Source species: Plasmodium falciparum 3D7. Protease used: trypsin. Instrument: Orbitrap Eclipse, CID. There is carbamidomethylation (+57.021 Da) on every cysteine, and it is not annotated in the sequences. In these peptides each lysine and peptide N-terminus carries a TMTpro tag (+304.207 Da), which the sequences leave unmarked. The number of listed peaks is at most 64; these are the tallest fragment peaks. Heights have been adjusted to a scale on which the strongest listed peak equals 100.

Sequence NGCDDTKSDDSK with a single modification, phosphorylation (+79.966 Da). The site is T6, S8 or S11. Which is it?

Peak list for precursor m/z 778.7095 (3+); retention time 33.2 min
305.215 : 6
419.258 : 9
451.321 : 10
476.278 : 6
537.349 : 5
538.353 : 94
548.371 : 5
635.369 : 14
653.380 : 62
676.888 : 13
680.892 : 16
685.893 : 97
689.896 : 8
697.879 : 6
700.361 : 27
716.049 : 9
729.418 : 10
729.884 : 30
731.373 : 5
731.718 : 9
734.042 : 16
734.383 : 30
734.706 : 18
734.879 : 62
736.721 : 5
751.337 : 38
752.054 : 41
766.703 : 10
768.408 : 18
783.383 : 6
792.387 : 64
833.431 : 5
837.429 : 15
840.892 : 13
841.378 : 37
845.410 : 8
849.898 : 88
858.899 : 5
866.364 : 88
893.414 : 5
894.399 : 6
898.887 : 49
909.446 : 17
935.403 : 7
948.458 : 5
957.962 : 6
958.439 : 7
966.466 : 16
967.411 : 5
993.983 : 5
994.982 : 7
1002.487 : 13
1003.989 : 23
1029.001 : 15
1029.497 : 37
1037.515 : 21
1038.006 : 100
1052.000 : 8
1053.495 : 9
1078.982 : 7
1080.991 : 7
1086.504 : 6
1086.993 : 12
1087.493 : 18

The site of modification is S8; the peptide is NGCDDTKS[Phospho]DDSK. It is S8, and not T6, that fits b7 2+ at 700.361, y5 at 935.403 and b6 at 967.411. y2 at 538.353, y3 at 653.380 and b10 2+ at 898.887 can be matched with the modification on S8, but not with it on S11.

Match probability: 0.99
Peak labels:
y1: 451.321
y2: 538.353
y3: 653.380
y4: 768.408
y5: 935.403
y7 2+: 734.879
y8 2+: 792.387
y11 2+: 958.439
b1: 419.258
b2: 476.278
b4: 751.337
b5: 866.364
b6: 967.411
b7 2+: 700.361
b9 2+: 841.378
b10 2+: 898.887
y3-H2O: 635.369
y5-H3PO4: 837.429
y7-H3PO4 2+: 685.893
y8-H2O 2+: 783.383
y11-H3PO4 2+: 909.446
b11-H3PO4 2+: 893.414
whole tag: 305.215